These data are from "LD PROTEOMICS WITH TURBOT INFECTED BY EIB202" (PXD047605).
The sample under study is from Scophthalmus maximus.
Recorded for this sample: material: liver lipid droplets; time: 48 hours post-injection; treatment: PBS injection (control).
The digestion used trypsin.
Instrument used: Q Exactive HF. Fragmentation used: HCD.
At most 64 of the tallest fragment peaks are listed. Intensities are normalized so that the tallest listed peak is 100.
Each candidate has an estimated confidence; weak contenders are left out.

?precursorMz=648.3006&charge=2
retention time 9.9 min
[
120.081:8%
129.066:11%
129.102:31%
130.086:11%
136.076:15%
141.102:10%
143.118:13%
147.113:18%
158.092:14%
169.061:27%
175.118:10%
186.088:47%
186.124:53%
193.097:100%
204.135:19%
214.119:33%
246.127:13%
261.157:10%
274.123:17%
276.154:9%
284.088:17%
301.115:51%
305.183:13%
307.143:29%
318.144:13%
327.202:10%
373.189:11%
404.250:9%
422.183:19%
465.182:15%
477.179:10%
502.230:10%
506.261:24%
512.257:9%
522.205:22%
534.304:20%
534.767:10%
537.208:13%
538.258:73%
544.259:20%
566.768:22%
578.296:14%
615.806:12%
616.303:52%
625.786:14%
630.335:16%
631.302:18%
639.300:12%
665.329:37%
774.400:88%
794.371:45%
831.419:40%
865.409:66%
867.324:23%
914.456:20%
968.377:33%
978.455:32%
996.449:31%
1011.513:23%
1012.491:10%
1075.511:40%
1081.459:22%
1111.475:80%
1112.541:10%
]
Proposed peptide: [Carbamidomethyl]-YPGM[Oxidation]PASDVTGK
Posterior probability: 0.80
Measured neutral mass: 1294.587 Da
Marked peaks: 129.102 (y1-H2O); 130.086 (y1-NH3); 136.076 (imm. Y); 147.113 (y1); 186.124 (y2-H2O); 193.097 (a1); 204.135 (y2); 305.183 (y3); 318.144 (b2); 404.250 (y4); 506.261 (y11-CH4SO++); 522.205 (b4); 538.258 (y11++); 616.303 (precursor-CH4SO++); 639.300 (precursor-H2O++); 774.400 (y8); 914.456 (y10-CH4SO); 978.455 (y10); 1011.513 (y11-CH4SO); 1075.511 (y11)